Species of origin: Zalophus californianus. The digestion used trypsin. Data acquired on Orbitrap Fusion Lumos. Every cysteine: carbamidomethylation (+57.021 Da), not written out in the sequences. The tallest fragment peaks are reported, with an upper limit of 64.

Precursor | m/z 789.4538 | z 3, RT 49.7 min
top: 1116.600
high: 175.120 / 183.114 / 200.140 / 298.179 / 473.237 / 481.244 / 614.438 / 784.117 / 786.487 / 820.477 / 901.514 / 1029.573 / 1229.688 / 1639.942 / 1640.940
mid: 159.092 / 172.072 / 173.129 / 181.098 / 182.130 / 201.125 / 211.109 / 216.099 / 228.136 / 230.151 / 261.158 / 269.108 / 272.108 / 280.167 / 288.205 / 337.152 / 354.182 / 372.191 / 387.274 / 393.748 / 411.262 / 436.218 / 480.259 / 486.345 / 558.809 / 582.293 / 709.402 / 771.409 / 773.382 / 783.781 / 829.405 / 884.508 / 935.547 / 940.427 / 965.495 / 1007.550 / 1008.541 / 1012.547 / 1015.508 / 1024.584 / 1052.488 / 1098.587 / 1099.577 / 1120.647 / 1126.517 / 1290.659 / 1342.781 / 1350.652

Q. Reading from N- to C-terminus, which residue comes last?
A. Arginine (R)

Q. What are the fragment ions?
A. 175.120 = y_1, 288.205 = y_2, 387.274 = y_3, 486.345 = y_4, 614.438 = y_5, 786.487 = y_7, 393.748 = y_7²⁺, 901.514 = y_8, 1029.573 = y_9, 1116.600 = y_10, 558.809 = y_10²⁺, 1229.688 = y_11, 1342.781 = y_12, 1639.942 = y_15, 820.477 = y_15²⁺, 228.136 = b_2, 1024.584 = b_10, 1012.547 = y_9-NH3, 1098.587 = y_10-H2O, 1099.577 = y_10-NH3, 211.109 = b_2-NH3, 480.259 = b_5-H2O, 481.244 = b_5-NH3, 582.293 = b_6-NH3, 709.402 = b_7-H2O, 1007.550 = b_10-NH3, 1120.647 = b_11-NH3, 200.140 = a_2, 783.781 = precursor-NH3³⁺, 172.072 = GN internal, 173.129 = VT-CO internal, 183.114 = VT-H2O internal, 201.125 = VT internal, 216.099 = SQ internal, 230.151 = TK internal, 280.167 = PTV-H2O internal, 298.179 = PTV internal, 372.191 = GNVT internal, 411.262 = PTVI internal, 784.117 = precursor-NH3³⁺ iso1, 1640.940 = y_15 iso1

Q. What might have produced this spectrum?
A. QVGNVTKPTVIISQDGDKVVIR
Confidence: 0.99